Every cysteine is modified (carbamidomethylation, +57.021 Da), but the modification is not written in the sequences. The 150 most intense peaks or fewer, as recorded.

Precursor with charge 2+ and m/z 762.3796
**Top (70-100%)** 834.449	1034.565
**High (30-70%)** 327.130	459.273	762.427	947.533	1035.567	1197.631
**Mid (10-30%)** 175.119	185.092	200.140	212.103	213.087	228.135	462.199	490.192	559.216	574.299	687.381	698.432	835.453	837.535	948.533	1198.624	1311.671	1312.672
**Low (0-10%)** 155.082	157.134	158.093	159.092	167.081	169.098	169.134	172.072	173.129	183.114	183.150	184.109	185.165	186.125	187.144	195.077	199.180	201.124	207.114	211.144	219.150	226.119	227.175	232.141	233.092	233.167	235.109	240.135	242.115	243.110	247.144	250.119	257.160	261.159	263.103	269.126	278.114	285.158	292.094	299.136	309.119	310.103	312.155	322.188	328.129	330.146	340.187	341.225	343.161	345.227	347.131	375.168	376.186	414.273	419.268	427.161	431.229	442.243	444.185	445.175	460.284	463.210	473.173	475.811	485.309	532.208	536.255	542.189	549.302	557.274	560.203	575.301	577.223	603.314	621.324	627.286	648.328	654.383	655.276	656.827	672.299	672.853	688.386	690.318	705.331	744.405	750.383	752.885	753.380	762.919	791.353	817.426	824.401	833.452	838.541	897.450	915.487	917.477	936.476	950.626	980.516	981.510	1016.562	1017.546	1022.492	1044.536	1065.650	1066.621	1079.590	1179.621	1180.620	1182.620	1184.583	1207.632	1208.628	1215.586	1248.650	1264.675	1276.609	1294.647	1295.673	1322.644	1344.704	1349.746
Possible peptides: {"DPNYSIFLDNIGR": "99%"}
Modifications: none; Chemical formula: C68H102N18O22; Precursor error: +2.0 ppm; Intensity explained: 66%; Bonds covered: 11 of 12; Organism: Bombyx mori; Measured neutral mass: 1522.745 Da; Order not shown by the fragments: D1-P2
Assignments: y1-NH3 = 158.093 | internal SI-CO = 173.129 | y1 = 175.119 | internal SI-H2O = 183.114 | internal PN-CO = 184.109 | a2 = 185.092 | b2-H2O = 195.077 | internal NI-CO = 200.140 | internal SI = 201.124 | internal PN = 212.103 | b2 = 213.087 | internal NI = 228.135 | y2 = 232.141 | internal IF-CO = 233.167 | internal NY-CO = 250.119 | internal IF = 261.159 | internal NY = 278.114 | internal NIG = 285.158 | a3 = 299.136 | b3-H2O = 309.119 | b3-NH3 = 310.103 | b3 = 327.130 | internal LDN = 343.161 | y3 = 345.227 | internal PNY = 375.168 | internal FLD = 376.186 | y4-NH3 = 442.243 | y4 = 459.273 | a4 = 462.199 | b4-NH3 = 473.173 | b4 = 490.192 | y5-NH3 = 557.274 | b5-H2O = 559.216 | b5-NH3 = 560.203 | y5 = 574.299 | y5+i = 575.301 | b5 = 577.223 | b6-H2O = 672.299 | y6 = 687.381 | y6+i = 688.386 | b6 = 690.318 | y7-NH3 = 817.426 | y7 = 834.449 | y7+i = 835.453 | y8 = 947.533 | y8+i = 948.533 | y9-H2O = 1016.562 | y9-NH3 = 1017.546 | y9 = 1034.565 | y9+i = 1035.567 | y10-H2O = 1179.621 | y10-H2O+i = 1180.620 | y10 = 1197.631 | y10+i = 1198.624 | y11-NH3 = 1294.647 | y11 = 1311.671 | y11+i = 1312.672

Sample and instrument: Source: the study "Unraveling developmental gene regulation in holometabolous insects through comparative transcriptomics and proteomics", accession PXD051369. Sampled organism(s): Bombyx mori. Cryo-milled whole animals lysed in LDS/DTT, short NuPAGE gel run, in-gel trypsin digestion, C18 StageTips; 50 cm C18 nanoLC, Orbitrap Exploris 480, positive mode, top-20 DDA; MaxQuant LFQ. Sample conditions: material: whole animal; time: egg, freshly laid (white); stage: egg. Digestion of the proteins employed trypsin. Spectra from Orbitrap Exploris 480, fragmentation method HCD.